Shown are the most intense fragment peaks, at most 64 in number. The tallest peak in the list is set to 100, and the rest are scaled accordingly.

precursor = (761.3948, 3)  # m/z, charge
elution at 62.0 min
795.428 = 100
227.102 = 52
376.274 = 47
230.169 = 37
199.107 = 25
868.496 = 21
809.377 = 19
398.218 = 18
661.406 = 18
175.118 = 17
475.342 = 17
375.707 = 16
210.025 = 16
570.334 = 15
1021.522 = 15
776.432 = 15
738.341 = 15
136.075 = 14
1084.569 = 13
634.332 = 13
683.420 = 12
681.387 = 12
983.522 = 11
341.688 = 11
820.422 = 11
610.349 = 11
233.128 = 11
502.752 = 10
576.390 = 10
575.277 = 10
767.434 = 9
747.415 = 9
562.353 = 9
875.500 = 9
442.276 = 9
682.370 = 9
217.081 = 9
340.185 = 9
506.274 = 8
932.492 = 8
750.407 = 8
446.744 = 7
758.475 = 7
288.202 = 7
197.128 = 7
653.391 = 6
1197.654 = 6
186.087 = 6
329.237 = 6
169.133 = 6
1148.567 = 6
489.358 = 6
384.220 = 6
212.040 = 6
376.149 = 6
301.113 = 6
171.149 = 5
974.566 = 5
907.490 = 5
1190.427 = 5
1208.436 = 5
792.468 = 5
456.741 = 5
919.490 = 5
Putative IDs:
1) [+229.1629]-IH[+15.9949]NANPELTDGQIQAM[+15.9949]LR | 0.70
Peaks accounted for:
795.428 = 100 b_5
227.102 = 52 ?
376.274 = 47 ?
230.169 = 37 tag ion
199.107 = 25 ?
868.496 = 21 y_8-CH4SO
809.377 = 19 ?
398.218 = 18 b_5 2+
661.406 = 18 ?
175.118 = 17 y_1
475.342 = 17 ?
375.707 = 16 ?
210.025 = 16 ?
570.334 = 15 y_5-CH4SO
1021.522 = 15 b_7
776.432 = 15 ?
738.341 = 15 ?
136.075 = 14 ?
1084.569 = 13 y_10-CH4SO
634.332 = 13 y_5
683.420 = 12 y_6-CH4SO
681.387 = 12 b_4
983.522 = 11 y_9-CH4SO
341.688 = 11 ?
820.422 = 11 ?
610.349 = 11 b_3
233.128 = 11 ?
502.752 = 10 b_7-NH3 2+
576.390 = 10 ?
575.277 = 10 ?
767.434 = 9 a_5
747.415 = 9 y_6
562.353 = 9 ?
875.500 = 9 ?
442.276 = 9 y_4-CH4SO
682.370 = 9 ?
217.081 = 9 ?
340.185 = 9 internal-PEL
506.274 = 8 y_4
932.492 = 8 y_8
750.407 = 8 ?
446.744 = 7 b_6 2+
758.475 = 7 ?
288.202 = 7 y_2
197.128 = 7 ?
653.391 = 6 a_4
1197.654 = 6 y_11-CH4SO
186.087 = 6 ?
329.237 = 6 ?
169.133 = 6 ?
1148.567 = 6 y_10
489.358 = 6 ?
384.220 = 6 ?
212.040 = 6 ?
376.149 = 6 ?
301.113 = 6 internal-DGQ
171.149 = 5 ?
974.566 = 5 ?
907.490 = 5 ?
1190.427 = 5 ?
1208.436 = 5 ?
792.468 = 5 ?
456.741 = 5 ?
919.490 = 5 ?

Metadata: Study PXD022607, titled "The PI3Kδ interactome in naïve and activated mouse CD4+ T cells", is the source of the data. Species: Mus musculus. Recorded for this sample: material: CD4+ T cell blasts; extract: streptavidin affinity purification; mixed: p110δ-AviTag vs control pull-down, unstimulated vs TCR-stimulated. The protein sample was treated with trypsin for digestion. Run on Q Exactive Plus, fragmented with HCD.